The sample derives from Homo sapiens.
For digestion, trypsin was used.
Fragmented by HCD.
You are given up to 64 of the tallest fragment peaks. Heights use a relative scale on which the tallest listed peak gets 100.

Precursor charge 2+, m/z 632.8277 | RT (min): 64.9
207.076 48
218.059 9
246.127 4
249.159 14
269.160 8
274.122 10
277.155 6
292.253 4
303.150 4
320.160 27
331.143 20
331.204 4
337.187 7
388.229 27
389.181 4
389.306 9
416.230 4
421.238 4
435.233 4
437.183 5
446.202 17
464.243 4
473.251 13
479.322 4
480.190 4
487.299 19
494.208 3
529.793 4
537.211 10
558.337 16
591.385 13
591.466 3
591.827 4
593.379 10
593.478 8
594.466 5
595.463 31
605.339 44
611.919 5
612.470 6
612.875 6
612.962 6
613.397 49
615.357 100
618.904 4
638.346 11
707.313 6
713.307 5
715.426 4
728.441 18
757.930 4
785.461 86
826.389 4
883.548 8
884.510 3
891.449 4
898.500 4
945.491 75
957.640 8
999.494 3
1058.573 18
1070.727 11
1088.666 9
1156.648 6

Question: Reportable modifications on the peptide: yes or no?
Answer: Yes, it carries carbamylation on the N-terminus and carbamidomethylation on C3.

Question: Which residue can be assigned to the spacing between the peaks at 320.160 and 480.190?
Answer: The peaks are 160.030 apart, matching cysteine (C) with carbamidomethylation with residue mass 160.031.

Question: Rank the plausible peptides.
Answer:
1. (carb)-YLC(cam)GLGAVGGVR (confidence 0.99)

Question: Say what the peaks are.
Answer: b1 = 207.076, int C(cam)G = 218.059, int LC(cam)-CO = 246.127, int LC(cam) = 274.122, b2 = 320.160, int LC(cam)G = 331.143, y3 = 331.204, y4 = 388.229, y10^2 = 473.251, b3 = 480.190, y5 = 487.299, y11^2 = 529.793, b4 = 537.211, y6 = 558.337, y7 = 615.357, b6 = 707.313, y8 = 728.441, y9 = 785.461, y10 = 945.491, y11 = 1058.573

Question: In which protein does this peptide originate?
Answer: Epiplakin (EPPK1, P58107), residues 925 to 936.